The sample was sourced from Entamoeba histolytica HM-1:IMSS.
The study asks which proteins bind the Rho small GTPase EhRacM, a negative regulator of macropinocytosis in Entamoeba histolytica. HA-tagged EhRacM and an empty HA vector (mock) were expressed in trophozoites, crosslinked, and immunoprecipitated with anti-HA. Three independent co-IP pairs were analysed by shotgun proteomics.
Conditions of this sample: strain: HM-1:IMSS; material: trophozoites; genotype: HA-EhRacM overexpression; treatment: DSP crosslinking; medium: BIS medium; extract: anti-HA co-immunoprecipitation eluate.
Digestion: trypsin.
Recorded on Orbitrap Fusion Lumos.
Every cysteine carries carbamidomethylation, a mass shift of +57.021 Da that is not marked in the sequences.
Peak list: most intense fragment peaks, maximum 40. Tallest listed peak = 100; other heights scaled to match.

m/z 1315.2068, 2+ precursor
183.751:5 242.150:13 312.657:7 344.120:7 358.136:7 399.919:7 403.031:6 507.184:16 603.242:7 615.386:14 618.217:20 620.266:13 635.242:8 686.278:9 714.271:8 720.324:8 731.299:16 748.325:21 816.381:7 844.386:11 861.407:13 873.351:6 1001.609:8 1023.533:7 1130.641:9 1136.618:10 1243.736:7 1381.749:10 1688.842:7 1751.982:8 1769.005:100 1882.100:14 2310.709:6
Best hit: IQNDNYIPVDTLLEATTINLLQK
P(correct): 0.90
Modified residues: none | Monoisotopic mass: 2628.4010 Da | Bonds covered: 7 of 22 | Source protein: Chorein, putative (EHI_067970, C4LTZ3) | Position in protein: 1480-1502 | Taxon: Entamoeba histolytica | Observed mass: 2628.399 Da
Assignments:
  615.39 y5
  1001.61 y9
  1130.64 y10
  1243.74 y11
  1769.01 y16
  1882.10 y17
  242.15 b2
  748.33 b6
  861.41 b7
  1751.98 y16-NH3
  731.30 b6-NH3
  844.39 b7-NH3
  344.12 int. NDN
  358.14 int. QND
  507.18 int. NDNY